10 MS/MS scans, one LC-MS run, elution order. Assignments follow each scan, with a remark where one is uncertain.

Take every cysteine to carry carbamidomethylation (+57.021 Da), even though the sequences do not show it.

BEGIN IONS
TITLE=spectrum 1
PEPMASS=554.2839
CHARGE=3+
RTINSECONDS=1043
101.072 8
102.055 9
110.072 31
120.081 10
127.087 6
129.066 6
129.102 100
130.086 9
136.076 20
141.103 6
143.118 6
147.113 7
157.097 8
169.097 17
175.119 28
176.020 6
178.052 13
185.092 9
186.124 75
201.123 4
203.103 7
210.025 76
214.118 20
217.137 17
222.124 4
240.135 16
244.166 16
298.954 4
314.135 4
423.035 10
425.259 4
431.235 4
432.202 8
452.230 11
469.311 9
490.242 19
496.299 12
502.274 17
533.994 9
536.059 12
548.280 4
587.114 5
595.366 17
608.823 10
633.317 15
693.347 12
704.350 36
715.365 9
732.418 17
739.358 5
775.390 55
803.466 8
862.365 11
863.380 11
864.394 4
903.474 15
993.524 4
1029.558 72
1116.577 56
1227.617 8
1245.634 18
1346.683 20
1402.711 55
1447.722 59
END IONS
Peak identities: 175.119 -> y1, 431.235 -> y3, 502.274 -> y4, 633.317 -> y5, 704.350 -> y6, 775.390 -> y7, 903.474 -> y8, 608.823 -> y11++, 1402.711 -> y13, 693.347 -> y13-NH3++, 240.135 -> b2-H2O, 314.135 -> b6-NH3++, 739.358 -> b7-H2O, 102.055 -> a1, 548.280 -> precursor-NH3+++, 101.072 -> Q immonium
Putative peptide: EKGEAELKAAMAQQR as its M+1 isotope
Assignment confidence: fairly confident
Next best: none close
Order taken from the database: E1-K2, G3-E4, A5-L7

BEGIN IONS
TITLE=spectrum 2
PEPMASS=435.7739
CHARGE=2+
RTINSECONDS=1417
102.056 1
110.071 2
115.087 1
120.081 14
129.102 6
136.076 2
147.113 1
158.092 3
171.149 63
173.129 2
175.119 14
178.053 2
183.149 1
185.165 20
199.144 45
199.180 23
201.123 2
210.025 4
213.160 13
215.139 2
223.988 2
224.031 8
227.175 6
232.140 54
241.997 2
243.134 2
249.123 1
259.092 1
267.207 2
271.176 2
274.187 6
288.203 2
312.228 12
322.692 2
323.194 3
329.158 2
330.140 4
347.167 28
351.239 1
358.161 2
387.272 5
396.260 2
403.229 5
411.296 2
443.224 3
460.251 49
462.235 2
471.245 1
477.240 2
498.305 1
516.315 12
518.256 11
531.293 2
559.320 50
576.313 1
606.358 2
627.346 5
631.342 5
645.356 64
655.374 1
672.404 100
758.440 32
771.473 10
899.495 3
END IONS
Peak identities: 175.119 -> y1, 232.140 -> y2, 347.167 -> y3, 460.251 -> y4, 559.320 -> y5, 672.404 -> y6, 771.473 -> y7, 199.144 -> b2, 312.228 -> b3, 411.296 -> b4, 158.092 -> y1-NH3, 329.158 -> y3-H2O, 330.140 -> y3-NH3, 443.224 -> y4-NH3, 655.374 -> y6-NH3, 171.149 -> a2, 185.165 -> int. VI-CO, 213.160 -> int. VI
Putative peptide: VVIVLN[+0.9840]GR
Assignment confidence: confident
Next best: none close
Order taken from the database: none

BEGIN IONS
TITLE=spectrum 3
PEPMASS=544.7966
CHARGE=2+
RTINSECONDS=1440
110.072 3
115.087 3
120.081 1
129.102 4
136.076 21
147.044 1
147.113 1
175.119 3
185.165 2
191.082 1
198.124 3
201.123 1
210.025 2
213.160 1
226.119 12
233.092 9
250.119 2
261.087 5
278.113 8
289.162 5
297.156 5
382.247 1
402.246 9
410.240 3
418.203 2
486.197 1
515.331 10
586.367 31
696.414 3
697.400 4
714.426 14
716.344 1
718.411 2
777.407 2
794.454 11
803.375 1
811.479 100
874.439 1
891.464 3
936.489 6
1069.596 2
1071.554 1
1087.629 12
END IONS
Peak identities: 175.119 -> y1, 289.162 -> y3, 402.246 -> y4, 515.331 -> y5, 586.367 -> y6, 714.426 -> y7, 811.479 -> y8, 278.113 -> b2, 697.400 -> y7-NH3, 794.454 -> y8-NH3, 261.087 -> b2-NH3, 486.197 -> b4-NH3, 250.119 -> a2, 198.124 -> int. PQ-CO, 226.119 -> int. PQ, 297.156 -> int. PQA, 410.240 -> int. PQAI, 136.076 -> Y immonium
Putative peptide: YNPQAILGGR
Assignment confidence: confident
Next best: none close
Order taken from the database: Y1-N2

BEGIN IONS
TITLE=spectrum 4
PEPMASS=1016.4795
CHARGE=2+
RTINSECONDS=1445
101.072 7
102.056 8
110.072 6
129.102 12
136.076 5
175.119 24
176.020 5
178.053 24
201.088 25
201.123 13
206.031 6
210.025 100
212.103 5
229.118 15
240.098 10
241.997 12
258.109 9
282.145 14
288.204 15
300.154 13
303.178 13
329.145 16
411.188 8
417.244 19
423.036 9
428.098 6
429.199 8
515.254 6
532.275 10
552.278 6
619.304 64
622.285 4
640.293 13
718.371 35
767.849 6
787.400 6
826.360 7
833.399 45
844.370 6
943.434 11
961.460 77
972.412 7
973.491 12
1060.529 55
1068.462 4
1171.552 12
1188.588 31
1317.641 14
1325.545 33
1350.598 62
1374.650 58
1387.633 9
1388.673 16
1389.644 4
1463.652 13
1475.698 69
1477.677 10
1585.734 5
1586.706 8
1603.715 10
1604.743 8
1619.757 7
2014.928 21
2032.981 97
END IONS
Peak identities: 175.119 -> y1, 288.204 -> y2, 417.244 -> y3, 532.275 -> y4, 619.304 -> y5, 718.371 -> y6, 833.399 -> y7, 961.460 -> y8, 1060.529 -> y9, 1188.588 -> y10, 1317.641 -> y11, 1374.650 -> y12, 1475.698 -> y13, 229.118 -> b2, 300.154 -> b3, 429.199 -> b4, 844.370 -> b8, 1171.552 -> y10-NH3, 1585.734 -> y14-H2O, 282.145 -> b3-H2O, 411.188 -> b4-H2O, 640.293 -> b6-H2O, 826.360 -> b8-H2O, 102.056 -> a1, 201.123 -> a2, 201.088 -> int. AE, 240.098 -> int. EQ-H2O, 258.109 -> int. EQ, 329.145 -> int. AEQ, 101.072 -> Q immonium
Putative peptide: EVAEQTGEQVQDVSDELR
Assignment confidence: leaning
Next best: none close

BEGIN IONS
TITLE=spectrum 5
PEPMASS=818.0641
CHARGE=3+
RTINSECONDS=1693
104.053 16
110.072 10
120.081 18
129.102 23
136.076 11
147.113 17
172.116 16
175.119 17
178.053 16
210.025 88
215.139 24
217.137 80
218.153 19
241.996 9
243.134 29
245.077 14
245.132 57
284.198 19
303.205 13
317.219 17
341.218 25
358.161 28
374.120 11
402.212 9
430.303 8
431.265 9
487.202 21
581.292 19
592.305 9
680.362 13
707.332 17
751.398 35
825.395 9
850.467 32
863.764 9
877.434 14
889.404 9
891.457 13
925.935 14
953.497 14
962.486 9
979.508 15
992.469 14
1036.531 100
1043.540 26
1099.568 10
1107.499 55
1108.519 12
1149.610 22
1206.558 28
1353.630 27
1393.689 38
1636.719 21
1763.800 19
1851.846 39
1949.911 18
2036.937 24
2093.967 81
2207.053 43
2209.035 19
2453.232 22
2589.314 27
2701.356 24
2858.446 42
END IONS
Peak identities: 147.113 -> y1, 218.153 -> y2, 317.219 -> y3, 430.303 -> y4, 891.457 -> y8, 962.486 -> y9, 1099.568 -> y10, 825.395 -> y14++, 1763.800 -> y15, 925.935 -> y16++, 1949.911 -> y17, 2036.937 -> y18, 2093.967 -> y19, 2207.053 -> y20, 245.132 -> b2, 129.102 -> y1-H2O, 1107.499 -> b10-H2O, 1206.558 -> b11-H2O, 1108.519 -> b20-H2O++, 217.137 -> a2, 284.198 -> int. LLG, 104.053 -> M immonium, 110.072 -> H immonium, 136.076 -> Y immonium
Putative peptide: MLLGSVSNYCVQHASCDVIVAK as its M+1 isotope
Assignment confidence: fairly confident
Next best: MLLGSVSN[+0.9840]YCVQHASCDVIVAK (doubtful)
A deamidated peptide is hard to tell from a heavier isotope of the unmodified one.
Order taken from the database: M1-L2, Y9-Q12, S15-V18

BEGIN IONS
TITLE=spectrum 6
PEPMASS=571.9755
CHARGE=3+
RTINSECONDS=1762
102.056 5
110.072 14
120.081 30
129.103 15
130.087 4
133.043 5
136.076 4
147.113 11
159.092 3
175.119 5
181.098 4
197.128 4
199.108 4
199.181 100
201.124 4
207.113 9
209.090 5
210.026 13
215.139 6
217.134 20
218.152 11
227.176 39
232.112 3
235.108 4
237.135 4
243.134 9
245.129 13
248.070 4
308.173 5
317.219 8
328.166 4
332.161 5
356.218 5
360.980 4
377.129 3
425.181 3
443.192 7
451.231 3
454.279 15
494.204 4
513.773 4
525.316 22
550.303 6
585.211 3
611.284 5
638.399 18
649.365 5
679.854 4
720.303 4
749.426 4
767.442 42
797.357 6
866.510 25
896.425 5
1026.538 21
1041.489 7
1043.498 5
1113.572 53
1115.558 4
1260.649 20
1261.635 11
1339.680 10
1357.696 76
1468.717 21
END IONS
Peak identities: 147.113 -> y1, 218.152 -> y2, 317.219 -> y3, 454.279 -> y4, 525.316 -> y5, 638.399 -> y6, 767.442 -> y7, 866.510 -> y8, 1026.538 -> y9, 513.773 -> y9++, 1113.572 -> y10, 1260.649 -> y11, 1357.696 -> y12, 227.176 -> b2, 356.218 -> b3, 129.103 -> y1-H2O, 130.087 -> y1-NH3, 201.124 -> y2-NH3, 749.426 -> y7-H2O, 1339.680 -> y12-H2O, 1468.717 -> y13-H2O, 199.181 -> a2, 207.113 -> int. FS-CO, 215.139 -> int. IE-CO, 217.134 -> int. PF-CO, 235.108 -> int. FS, 237.135 -> int. HV, 243.134 -> int. IE, 245.129 -> int. PF, 248.070 -> int. SC, 308.173 -> int. AHV, 332.161 -> int. PFS, 451.231 -> int. EIAH, 494.204 -> int. FSCV, 720.303 -> int. PFSCVE, 102.056 -> E immonium, 110.072 -> H immonium, 120.081 -> F immonium, 133.043 -> C(cam) immonium
Putative peptide: IIEPFSCVEIAHVAK as its M+1 isotope
Assignment confidence: confident
Next best: none close
Order taken from the database: none

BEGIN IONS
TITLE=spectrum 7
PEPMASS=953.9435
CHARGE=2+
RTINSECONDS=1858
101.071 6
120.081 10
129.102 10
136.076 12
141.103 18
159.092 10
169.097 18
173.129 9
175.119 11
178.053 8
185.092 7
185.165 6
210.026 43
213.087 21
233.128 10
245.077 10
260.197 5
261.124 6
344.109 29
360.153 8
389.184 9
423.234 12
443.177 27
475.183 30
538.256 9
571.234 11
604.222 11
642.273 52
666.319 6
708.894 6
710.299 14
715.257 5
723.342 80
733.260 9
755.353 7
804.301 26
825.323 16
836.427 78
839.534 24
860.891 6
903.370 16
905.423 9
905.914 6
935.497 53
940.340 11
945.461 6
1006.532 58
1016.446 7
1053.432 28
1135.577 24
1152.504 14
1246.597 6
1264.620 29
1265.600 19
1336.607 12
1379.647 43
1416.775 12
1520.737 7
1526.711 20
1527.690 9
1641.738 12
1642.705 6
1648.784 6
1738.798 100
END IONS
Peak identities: 175.119 -> y1, 423.234 -> y3, 538.256 -> y4, 666.319 -> y5, 723.342 -> y6, 836.427 -> y7, 935.497 -> y8, 1006.532 -> y9, 1135.577 -> y10, 1264.620 -> y11, 1379.647 -> y12, 1526.711 -> y13, 1641.738 -> y14, 1738.798 -> y15, 905.423 -> y16++, 169.097 -> b2, 1246.597 -> y11-H2O, 755.353 -> y13-NH3++, 860.891 -> y15-H2O++, 141.103 -> a2, 185.092 -> int. PD-CO, 213.087 -> int. PD, 245.077 -> int. DE, 360.153 -> int. PDF, 475.183 -> int. PDFD, 604.222 -> int. PDFDE, 101.071 -> Q immonium, 120.081 -> F immonium
Putative peptide: PAPDFDEEAVLGQDFTR
Assignment confidence: confident
Next best: none close
Order taken from the database: F15-T16

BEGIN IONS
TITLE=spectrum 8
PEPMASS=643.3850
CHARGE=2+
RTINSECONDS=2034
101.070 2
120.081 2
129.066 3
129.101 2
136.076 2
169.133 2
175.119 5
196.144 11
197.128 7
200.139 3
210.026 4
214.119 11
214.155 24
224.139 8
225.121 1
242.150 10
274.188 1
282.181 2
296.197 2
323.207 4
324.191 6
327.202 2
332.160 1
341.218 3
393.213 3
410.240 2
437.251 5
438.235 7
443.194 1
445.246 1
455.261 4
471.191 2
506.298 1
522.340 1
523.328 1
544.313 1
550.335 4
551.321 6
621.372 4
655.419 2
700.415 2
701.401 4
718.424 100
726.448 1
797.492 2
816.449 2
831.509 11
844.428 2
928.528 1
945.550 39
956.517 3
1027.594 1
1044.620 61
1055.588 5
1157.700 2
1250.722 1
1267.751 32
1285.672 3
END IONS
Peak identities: -
Putative peptide: none found

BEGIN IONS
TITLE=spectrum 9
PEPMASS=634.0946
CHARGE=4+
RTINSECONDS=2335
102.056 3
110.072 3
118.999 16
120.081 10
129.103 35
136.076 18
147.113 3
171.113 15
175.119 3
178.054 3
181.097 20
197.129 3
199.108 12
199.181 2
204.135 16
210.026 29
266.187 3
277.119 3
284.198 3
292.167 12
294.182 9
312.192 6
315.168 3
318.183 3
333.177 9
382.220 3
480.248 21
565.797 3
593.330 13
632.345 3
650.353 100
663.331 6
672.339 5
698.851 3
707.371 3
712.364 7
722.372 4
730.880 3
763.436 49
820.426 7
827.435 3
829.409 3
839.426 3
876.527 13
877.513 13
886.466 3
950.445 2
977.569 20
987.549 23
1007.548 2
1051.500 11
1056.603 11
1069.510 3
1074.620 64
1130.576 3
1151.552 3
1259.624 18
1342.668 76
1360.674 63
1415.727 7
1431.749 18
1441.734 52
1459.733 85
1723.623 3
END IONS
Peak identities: 147.113 -> y1, 204.135 -> y2, 333.177 -> y3, 480.248 -> y4, 593.330 -> y5, 650.353 -> y6, 763.436 -> y7, 382.220 -> y7++, 876.527 -> y8, 977.569 -> y9, 1074.620 -> y10, 292.167 -> b2, 1130.576 -> b10, 565.797 -> b10++, 1360.674 -> b12, 1459.733 -> b13, 129.103 -> y1-H2O, 315.168 -> y3-H2O, 632.345 -> y6-H2O, 1056.603 -> y10-H2O, 1342.668 -> b12-H2O, 1441.734 -> b13-H2O, 820.426 -> b15-H2O++, 1431.749 -> a13, 171.113 -> int. GL, 181.097 -> int. PT-H2O, 197.129 -> int. VP, 199.108 -> int. PT, 277.119 -> int. FE, 284.198 -> int. LLG, 294.182 -> int. PTL-H2O, 312.192 -> int. PTL, 318.183 -> int. GLF, 102.056 -> E immonium, 110.072 -> H immonium, 120.081 -> F immonium, 136.076 -> Y immonium
Putative peptide: YKTTISHGLEE[+14.0157]SVPTLLGLFEGK
Assignment confidence: leaning
Next best: none close

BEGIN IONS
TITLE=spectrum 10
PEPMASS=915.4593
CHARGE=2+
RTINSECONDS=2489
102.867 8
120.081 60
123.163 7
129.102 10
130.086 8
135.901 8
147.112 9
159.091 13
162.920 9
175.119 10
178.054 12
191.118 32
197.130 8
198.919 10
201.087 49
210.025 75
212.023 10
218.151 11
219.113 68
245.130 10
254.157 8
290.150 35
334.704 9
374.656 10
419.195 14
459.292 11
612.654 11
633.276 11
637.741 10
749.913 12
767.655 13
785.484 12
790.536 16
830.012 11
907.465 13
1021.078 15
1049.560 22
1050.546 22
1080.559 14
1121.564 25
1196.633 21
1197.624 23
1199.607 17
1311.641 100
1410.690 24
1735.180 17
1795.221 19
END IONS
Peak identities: 147.112 -> y1, 218.151 -> y2, 459.292 -> y4, 1049.560 -> y9, 1196.633 -> y10, 1311.641 -> y11, 219.113 -> b2, 290.150 -> b3, 419.195 -> b4, 129.102 -> y1-H2O, 130.086 -> y1-NH3, 191.118 -> a2, 201.087 -> int. AE, 120.081 -> F immonium
Putative peptide: FAAEVDFSDFLQQIAK as its M+1 isotope
Assignment confidence: confident
Next best: none close
Order taken from the database: F1-A2, S8-Q12, Q13-I14

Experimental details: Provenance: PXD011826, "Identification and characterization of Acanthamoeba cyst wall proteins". Sample: Acanthamoeba castellanii str. Neff. Experimental condition: strain: Neff; material: purified mature cyst walls. Digestion enzyme: trypsin.